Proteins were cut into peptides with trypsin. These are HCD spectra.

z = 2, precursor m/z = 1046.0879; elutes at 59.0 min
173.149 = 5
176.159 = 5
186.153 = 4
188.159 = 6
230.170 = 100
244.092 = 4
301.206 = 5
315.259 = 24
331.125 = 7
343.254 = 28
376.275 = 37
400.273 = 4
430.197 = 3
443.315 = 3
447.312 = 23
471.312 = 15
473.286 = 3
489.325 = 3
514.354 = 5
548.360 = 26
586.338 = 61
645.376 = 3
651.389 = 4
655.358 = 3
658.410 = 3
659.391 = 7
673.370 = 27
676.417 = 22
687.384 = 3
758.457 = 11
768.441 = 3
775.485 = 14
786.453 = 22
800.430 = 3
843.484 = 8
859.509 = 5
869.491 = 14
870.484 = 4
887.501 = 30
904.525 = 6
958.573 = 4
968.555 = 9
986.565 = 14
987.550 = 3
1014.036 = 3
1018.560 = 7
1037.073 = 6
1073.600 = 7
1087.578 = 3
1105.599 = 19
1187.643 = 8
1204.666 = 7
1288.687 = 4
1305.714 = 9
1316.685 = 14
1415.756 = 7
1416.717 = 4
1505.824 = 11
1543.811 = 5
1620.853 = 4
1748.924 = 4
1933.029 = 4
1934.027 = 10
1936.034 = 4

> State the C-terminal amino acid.
K, lysine.

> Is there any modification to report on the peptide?
Yes. Mods: a TMT 6/10/11-plex tag on the N-terminus and a TMT 6/10/11-plex tag on K15.

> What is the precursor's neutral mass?
From (m/z − 1.00728) × 2 we get 2090.161 Da.

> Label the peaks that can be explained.
y1 +K(+229.16) (376.275) | y2 +A (447.312) | y3 +T (548.360) | y4 +Q (676.417) | y5 +V (775.485) | y6 +E (904.525) | y7 +N (1018.560) | y8 +S (1105.599) | y9 +V (1204.666) | y10 +T (1305.714) | y12 +SL (1505.824) | y13 +D (1620.853) | y14 +Q (1748.924) | b1 +(+229.16)-I (343.254) | b2 +Q (471.312) | b3 +D (586.338) | b4 +S (673.370) | b5 +L (786.453) | b6 +T (887.501) | b7 +V (986.565) | b8 +S (1073.600) | b9 +N (1187.643) | b10 +E (1316.685) | b11 +V (1415.756) | b12 +Q (1543.811) | y4-H2O (658.410) | y4-NH3 (659.391) | y5-NH3 (758.457) | y10-NH3 (1288.687) | b4-H2O (655.358) | b5-H2O (768.441) | b6-H2O (869.491) | b7-H2O (968.555) | a1 (315.259) | a2 (443.315) | a4 (645.376) | a6 (859.509) | a7 (958.573) | precursor-H2O 2+ (1037.073) | int QD (244.092) | int QDS (331.125) | whole tag (230.170)

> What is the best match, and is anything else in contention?
(+229.16)-IQDSLTVSNEVQTAK(+229.16)
P(correct): 99%